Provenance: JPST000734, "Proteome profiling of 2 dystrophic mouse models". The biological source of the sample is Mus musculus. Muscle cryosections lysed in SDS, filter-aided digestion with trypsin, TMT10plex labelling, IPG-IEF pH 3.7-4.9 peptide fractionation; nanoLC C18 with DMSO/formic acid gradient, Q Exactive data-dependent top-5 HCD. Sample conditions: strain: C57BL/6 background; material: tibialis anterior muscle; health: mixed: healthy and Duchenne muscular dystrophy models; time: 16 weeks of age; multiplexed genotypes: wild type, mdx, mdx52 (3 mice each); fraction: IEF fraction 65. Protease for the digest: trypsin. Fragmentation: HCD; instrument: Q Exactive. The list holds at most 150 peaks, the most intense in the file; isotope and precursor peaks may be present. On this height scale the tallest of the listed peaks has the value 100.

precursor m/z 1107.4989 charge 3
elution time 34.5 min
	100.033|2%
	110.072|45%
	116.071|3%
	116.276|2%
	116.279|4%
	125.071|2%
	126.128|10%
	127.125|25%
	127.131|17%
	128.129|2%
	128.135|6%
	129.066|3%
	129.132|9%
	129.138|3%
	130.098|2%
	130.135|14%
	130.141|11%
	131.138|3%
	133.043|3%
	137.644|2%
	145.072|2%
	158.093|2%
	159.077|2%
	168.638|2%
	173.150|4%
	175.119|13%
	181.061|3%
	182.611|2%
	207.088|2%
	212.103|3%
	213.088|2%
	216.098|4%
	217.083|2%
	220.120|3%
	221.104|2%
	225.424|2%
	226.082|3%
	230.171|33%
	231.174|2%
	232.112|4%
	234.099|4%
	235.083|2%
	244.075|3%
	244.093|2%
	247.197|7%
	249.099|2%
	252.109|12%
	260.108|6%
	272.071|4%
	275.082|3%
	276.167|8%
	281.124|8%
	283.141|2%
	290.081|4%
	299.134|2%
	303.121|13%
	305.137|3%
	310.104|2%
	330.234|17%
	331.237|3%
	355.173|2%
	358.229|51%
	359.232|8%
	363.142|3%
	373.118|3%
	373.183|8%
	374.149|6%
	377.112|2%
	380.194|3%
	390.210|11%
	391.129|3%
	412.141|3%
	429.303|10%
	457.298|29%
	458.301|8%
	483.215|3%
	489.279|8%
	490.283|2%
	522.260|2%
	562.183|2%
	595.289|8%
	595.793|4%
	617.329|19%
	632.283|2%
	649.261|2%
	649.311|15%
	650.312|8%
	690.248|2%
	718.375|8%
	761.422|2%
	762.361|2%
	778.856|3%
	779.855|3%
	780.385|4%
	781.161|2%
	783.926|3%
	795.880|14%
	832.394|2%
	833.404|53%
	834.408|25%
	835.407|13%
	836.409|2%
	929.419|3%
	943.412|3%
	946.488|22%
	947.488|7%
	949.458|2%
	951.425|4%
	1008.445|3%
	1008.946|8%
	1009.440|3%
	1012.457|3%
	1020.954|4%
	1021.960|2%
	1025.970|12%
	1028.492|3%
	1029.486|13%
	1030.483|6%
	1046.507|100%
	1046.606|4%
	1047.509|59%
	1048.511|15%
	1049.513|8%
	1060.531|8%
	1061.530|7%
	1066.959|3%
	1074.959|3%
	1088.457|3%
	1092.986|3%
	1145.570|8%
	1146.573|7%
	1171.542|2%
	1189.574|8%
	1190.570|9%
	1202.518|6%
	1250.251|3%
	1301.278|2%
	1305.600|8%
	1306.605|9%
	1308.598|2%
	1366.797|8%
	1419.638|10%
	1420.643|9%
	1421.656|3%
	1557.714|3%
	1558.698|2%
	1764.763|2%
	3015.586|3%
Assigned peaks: 1046.507 (y9), 1047.509 (y9 isotope), 833.404 (b5), 358.229 (b1), 110.072 (H immonium), 230.171 (whole tag), 457.298 (b2), 834.408 (b5 isotope), 127.125 (tag reporter), 946.488 (b6), 617.329 (b3), 127.131 (tag reporter), 330.234 (a1), 1048.511 (y9 2nd isotope), 649.311 (y5), 130.135 (tag reporter), 1029.486 (y9-NH3), 175.119 (y1), 835.407 (b5 2nd isotope), 252.109 (internal-HN), 390.210 (y3), 130.141 (tag reporter), 1419.638 (y12), 429.303 (a2), 126.128 (tag reporter), 1420.643 (y12 isotope), 129.132 (tag reporter), 1306.605 (y11 isotope), 1190.570 (b8 isotope), 1060.531 (b7), 359.232 (b1 isotope), 373.183 (y3-NH3), 1145.570 (y10), 1305.600 (y11), 650.312 (y5 isotope), 458.301 (b2 isotope), 276.167 (y2), 281.124 (internal-PNS-H2O), 718.375 (b4), 489.279 (y4), 1189.574 (b8), 1049.513 (y9 3rd isotope), 1061.530 (b7 isotope), 947.488 (b6 isotope), 1146.573 (y10 isotope), 374.149 (internal-NC[Carbamidomethyl]V), 128.135 (tag reporter), 1030.483 (y9-NH3 isotope), 260.108 (internal-VC[Carbamidomethyl]), 272.071 (internal-EC[Carbamidomethyl]-H2O), 290.081 (internal-EC[Carbamidomethyl]), 232.112 (internal-VC[Carbamidomethyl]-CO), 216.098 (internal-NT), 951.425 (b14++), 133.043 (C(cam) immonium), 1421.656 (y12 2nd isotope), 412.141 (internal-HNC[Carbamidomethyl]), 1028.492 (y9-H2O), 131.138 (tag reporter), 1088.457 (b16++), 212.103 (internal-PN), 275.082 (internal-NC[Carbamidomethyl]), 226.082 (internal-NE-H2O), 373.118 (internal-C[Carbamidomethyl]ET-H2O), 331.237 (a1 isotope), 1008.445 (b15++), 778.856 (y13++), 129.138 (tag reporter), 391.129 (internal-C[Carbamidomethyl]ET), 158.093 (y1-NH3), 128.129 (tag reporter), 632.283 (y5-NH3), 231.174 (whole tag isotope), 949.458 (y8), 244.093 (internal-NE), 490.283 (y4 isotope), 217.083 (internal-TD), 1764.763 (b13), 377.112 (internal-C[Carbamidomethyl]TD), 836.409 (b5 3rd isotope), 299.134 (internal-PNS), 159.077 (internal-TG)
Likeliest peptide: [TMT6plex]-QVC[Carbamidomethyl]TDINEC[Carbamidomethyl]ETGQHNC[Carbamidomethyl]VPNSVC[Carbamidomethyl]VNTR (almost certain)
PTMs: a TMT 6/10/11-plex tag on the N-terminus, carbamidomethylation on C3, carbamidomethylation on C9, carbamidomethylation on C16 and carbamidomethylation on C22
Molecular formula: C128[13C]4H215N42[15N]O49S4
Calculated monoisotopic mass: 3319.4641 Da
Precursor mass error: +3.2 ppm
Explained intensity: 80%
Backbone bonds with an ion: 19 of 25
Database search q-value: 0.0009
Observed mass: 3319.475 Da
Residues the ladder does not order: C9-Q13, N19-V21